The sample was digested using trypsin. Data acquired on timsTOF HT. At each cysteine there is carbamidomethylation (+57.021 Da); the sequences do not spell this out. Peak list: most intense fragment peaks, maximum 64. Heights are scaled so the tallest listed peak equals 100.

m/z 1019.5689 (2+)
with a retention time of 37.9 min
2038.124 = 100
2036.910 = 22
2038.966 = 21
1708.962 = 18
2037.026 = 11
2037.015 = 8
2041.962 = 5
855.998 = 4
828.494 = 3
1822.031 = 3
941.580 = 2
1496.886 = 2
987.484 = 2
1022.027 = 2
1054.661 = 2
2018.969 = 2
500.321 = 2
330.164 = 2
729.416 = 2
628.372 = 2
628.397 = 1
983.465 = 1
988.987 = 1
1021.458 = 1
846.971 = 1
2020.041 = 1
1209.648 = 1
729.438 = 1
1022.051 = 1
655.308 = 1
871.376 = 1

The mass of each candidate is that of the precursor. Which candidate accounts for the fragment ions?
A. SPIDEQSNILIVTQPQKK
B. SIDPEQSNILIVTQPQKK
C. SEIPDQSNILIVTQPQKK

Answer C: SEIPDQSNILIVTQPQKK.

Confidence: 0.99
Fragment annotation: b_3 330.164, y_4 500.321, y_5 628.372, y_6 729.416, y_7 828.494, b_8 871.376, y_8 941.580, y_9 1054.661, y_13 1496.886, y_15 1708.962, y_16 1822.031, prec 2038.124